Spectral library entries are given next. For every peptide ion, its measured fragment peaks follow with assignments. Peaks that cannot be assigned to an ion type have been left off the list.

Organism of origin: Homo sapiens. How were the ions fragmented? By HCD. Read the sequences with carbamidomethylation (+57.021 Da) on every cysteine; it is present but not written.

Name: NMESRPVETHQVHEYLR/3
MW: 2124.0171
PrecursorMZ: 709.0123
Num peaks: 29
110.072 44 immonium H
175.119 25 y1
218.095 6 a2
239.114 22 internal TH
246.091 5 b2
359.185 8 y5^2+
451.266 28 y3
463.749 8 y7-H2O^2+
464.242 11 y7-NH3^2+
541.280 11 y8^2+
580.307 28 y4
584.303 7 y14^3+
618.261 11 b5
646.793 8 b11-NH3^2+
655.303 43 b11^2+
703.341 18 parent-NH3^3+
717.368 100 y5
816.436 89 y6
837.892 8 b14^2+
915.436 6 a8
916.440 7 a8 M+1
919.414 6 b15^2+
927.462 7 y7-NH3
931.961 7 y15-NH3^2+
943.432 35 b8
944.495 39 y7
1026.462 28 b9-H2O
1044.476 31 b9
1181.532 11 b10
Est. probability: 99%